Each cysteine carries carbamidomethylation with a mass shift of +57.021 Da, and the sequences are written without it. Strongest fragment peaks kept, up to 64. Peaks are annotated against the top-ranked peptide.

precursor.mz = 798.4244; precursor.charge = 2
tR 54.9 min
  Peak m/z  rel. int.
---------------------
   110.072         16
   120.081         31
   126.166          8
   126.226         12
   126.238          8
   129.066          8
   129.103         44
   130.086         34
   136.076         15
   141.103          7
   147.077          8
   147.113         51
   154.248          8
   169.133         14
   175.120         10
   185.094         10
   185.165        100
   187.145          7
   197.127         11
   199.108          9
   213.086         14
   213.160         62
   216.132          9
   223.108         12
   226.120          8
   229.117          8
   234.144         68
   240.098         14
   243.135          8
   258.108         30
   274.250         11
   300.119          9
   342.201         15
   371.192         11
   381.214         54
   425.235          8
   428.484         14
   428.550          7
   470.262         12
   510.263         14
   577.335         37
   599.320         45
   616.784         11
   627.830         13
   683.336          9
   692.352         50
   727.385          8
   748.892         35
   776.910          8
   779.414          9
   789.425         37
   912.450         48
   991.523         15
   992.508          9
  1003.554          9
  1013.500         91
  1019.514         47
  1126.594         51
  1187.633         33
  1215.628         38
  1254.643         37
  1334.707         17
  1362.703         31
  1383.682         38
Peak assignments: none made
Proposed sequence: unassigned

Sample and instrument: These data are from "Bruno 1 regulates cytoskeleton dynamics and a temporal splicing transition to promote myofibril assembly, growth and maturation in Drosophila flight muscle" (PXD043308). The sample derives from Drosophila melanogaster. Sample conditions: material: flight muscle. The digesting enzyme was trypsin. The instrument was Q Exactive HF, and the fragmentation method was HCD.